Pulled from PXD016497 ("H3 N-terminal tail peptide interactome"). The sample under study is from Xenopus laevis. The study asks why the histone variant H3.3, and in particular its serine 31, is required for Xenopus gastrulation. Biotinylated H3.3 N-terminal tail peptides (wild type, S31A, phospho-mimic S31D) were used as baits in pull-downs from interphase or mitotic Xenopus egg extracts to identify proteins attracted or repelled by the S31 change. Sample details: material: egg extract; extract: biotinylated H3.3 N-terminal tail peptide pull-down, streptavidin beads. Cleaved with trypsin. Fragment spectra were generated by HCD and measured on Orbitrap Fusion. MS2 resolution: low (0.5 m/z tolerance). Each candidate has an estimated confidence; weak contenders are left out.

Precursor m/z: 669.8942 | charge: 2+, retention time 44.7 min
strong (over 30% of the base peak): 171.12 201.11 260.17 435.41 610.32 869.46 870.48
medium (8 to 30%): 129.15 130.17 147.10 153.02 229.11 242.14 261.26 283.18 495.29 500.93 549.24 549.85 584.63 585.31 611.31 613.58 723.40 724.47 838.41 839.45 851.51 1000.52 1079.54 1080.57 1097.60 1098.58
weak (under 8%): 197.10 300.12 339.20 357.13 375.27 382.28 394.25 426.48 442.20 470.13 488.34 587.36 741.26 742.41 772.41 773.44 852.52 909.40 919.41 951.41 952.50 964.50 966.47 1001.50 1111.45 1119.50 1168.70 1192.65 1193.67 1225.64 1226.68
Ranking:
  IGAPMPGKVIDIK (firm)
PTMs: none
Molecular formula: C61H107N15O16S
Theoretical neutral mass: 1337.7741 Da
Mass error: -0.2 ppm
Backbone bonds with an ion: 11 of 12
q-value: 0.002
Protein: Pyruvate carboxylase (pc.L, A0A974D4L2)
Residues: 1111-1123
Termini: one end was not made by the enzyme
Peak identities: 129.15: y1-H2O, 147.10: y1, 153.02: b2-H2O, 171.12: b2, 242.14: b3, 260.17: y2, 339.20: b4, 357.13: y3-H2O, 375.27: y3, 435.41: y8²⁺, 442.20: a5, 470.13: b5, 488.34: y4, 500.93: y9²⁺, 549.24: b6-H2O, 585.31: y11²⁺, 587.36: y5, 613.58: y12²⁺, 772.41: y7, 773.44: y7 M+1, 851.51: b9 or y8-H2O, 869.46: y8, 870.48: y8 M+1, 964.50: b10, 1000.52: y9, 1001.50: y9 M+1, 1079.54: b11, 1097.60: y10, 1098.58: y10 M+1, 1168.70: y11, 1192.65: b12, 1225.64: y12